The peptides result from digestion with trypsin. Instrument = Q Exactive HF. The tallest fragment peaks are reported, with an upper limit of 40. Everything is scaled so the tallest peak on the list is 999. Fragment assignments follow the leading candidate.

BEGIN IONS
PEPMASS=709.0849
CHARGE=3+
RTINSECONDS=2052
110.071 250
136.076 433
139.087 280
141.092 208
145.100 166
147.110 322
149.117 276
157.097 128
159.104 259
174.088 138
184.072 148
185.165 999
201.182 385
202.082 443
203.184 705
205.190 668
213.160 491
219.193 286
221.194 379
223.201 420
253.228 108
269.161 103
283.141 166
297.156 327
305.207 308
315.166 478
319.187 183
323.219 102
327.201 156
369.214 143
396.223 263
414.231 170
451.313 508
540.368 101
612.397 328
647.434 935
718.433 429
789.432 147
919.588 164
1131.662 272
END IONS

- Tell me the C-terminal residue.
  Lysine [K].

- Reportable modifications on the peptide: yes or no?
  Yes - an iTRAQ 8-plex tag on K11 and an iTRAQ 8-plex tag on K14.

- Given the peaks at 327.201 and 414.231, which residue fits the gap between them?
  The residue matching the gap of 87.030 is serine (S), residue mass 87.032.

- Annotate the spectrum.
  185.165: a2, 647.434: y3, 451.313: y1, 213.160: b2, 315.166: int(NSL), 136.076: imm. Y, 718.433: y8++, 612.397: y6++, 297.156: int(NSL-H2O), 396.223: b4-H2O, 414.231: b4, 327.201: b3, 789.432: int(PDGSK[+304.2054]), 540.368: y4++

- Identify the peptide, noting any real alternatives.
  LVNSLYPDGSK[+304.2054]PVK[+304.2054]
Match probability: 99%
Not ruled out: none in contention

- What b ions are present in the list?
  b2, b3 and b4.

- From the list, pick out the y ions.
  y1, y3, y4, y6 and y8.